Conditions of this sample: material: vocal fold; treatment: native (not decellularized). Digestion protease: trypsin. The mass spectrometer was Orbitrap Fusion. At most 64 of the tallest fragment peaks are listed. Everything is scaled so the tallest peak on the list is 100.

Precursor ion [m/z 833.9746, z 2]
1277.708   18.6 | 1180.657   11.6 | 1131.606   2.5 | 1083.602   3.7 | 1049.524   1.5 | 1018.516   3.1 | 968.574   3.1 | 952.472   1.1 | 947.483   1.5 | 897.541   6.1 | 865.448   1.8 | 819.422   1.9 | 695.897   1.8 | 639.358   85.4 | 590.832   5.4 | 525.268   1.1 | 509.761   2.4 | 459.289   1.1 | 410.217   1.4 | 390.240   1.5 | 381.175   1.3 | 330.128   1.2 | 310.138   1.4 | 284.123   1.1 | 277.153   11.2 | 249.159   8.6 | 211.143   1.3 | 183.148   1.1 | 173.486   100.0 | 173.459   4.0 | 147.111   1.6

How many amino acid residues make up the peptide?
15 residues in total.

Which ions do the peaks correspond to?
y_1 147.111 | y_4 459.289 | y_8 897.541 | y_9 968.574 | y_10 1083.602 | y_11 1180.657 | y_11^2+ 590.832 | y_12 1277.708 | y_12^2+ 639.358 | y_13^2+ 695.897 | b_2 277.153 | b_3 390.240 | a_2 249.159 | int(LP-CO) 183.148 | int(LP) 211.143 | int(PDA) 284.123 | int(PPD) 310.138 | int(PPDA) 381.175

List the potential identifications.
YLLPPDAPELVQAIK 99%

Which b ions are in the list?
b2 and b3.

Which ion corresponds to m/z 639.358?
Assignment for m/z 639.358: y_12^2+, i.e. the last 12 residues (PPDAPELVQAIK), charge 2+.

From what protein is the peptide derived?
Nebulin isoform 3 (A0A481BBQ7), residues 178 to 192 (not unique: other genes encoding it, 20).